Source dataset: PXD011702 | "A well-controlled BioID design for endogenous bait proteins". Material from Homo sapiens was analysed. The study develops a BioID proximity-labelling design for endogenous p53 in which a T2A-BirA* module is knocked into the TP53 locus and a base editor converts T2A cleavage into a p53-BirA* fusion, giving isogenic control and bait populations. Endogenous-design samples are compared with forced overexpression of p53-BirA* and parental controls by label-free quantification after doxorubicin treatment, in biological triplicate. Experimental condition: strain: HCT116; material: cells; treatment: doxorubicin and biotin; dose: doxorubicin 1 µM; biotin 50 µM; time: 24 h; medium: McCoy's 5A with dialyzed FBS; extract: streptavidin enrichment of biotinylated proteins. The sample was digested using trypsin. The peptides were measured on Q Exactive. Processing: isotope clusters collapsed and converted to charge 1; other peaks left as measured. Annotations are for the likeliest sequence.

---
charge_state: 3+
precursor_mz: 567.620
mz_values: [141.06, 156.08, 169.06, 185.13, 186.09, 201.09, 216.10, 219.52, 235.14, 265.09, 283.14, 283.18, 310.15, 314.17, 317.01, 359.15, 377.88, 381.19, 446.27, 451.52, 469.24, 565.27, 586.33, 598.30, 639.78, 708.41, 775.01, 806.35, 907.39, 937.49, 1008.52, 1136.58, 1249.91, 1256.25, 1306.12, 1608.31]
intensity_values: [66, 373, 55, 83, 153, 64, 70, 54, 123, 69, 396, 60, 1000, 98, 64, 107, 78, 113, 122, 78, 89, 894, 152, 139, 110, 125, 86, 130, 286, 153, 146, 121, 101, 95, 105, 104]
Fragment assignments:
156.08	y1
310.15	y3
381.19	y4
565.27	y6
283.14	y6²⁺
186.09	b2
598.30	b5
937.49	b8
469.24	b8²⁺
1008.52	b9
1136.58	b10
169.06	b2-NH3
201.09	EA internal
314.17	LEA internal
Shortlist: {"GQQQRPLEAQPSAPGH": "firm"}
PTMs: none; Taxon: Homo sapiens; Observed mass: 1699.838 Da; Peptide ends: one end was not made by the enzyme